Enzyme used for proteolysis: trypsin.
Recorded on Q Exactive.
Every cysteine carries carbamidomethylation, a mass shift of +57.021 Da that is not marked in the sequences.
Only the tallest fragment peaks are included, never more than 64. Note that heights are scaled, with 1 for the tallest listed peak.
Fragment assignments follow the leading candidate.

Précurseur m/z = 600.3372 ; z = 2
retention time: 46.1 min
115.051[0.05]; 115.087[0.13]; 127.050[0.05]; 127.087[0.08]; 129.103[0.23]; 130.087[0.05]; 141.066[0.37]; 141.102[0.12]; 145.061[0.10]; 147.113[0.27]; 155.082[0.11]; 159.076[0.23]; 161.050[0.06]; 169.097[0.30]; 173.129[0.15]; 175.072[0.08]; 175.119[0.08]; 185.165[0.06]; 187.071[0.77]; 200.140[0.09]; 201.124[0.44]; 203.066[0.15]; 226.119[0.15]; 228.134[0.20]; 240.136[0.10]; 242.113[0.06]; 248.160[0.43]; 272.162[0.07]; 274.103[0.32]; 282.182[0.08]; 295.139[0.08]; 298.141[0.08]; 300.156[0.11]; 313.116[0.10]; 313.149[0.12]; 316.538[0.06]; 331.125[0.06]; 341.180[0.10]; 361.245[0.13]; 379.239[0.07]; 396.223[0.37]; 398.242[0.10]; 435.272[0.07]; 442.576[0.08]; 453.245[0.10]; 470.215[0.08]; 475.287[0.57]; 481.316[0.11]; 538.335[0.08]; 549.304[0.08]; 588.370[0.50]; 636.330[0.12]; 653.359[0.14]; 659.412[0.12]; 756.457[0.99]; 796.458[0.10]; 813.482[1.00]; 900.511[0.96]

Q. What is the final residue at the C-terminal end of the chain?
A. K, that is, lysine.

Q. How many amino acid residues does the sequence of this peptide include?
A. 12 residues in total.

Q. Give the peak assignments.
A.
- 813.48: y8
- 756.46: y7
- 900.51: y9
- 187.07: b2
- 475.29: y4
- 588.37: y5
- 201.12: int LS
- 248.16: y2
- 396.22: int PALN
- 169.10: int PA
- 147.11: y1
- 159.08: a2
- 129.10: y1-H2O
- 228.13: int LN
- 226.12: int GPA
- 173.13: int LS-CO
- 361.25: y3
- 313.15: int SGPA
- 659.41: y6
- 141.10: int PA-CO
- 300.16: b3
- 155.08: int GP
- 145.06: int SG
- 398.24: y8-H2O²⁺
- 796.46: y8-NH3
- 200.14: int LN-CO
- 282.18: int PAL
- 127.09: int GP-CO
- 272.16: a3
- 242.11: int SGP
- 130.09: y1-NH3
- 127.05: int SG-H2O

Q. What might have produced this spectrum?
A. ADLSGPALNLTK
Reliability: 0.99

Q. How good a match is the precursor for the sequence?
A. Expected m/z 600.3352; deviation +3.4 ppm.

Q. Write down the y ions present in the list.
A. y1, y2, y3, y4, y5, y6, y7, y8 and y9.

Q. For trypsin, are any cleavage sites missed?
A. There are none.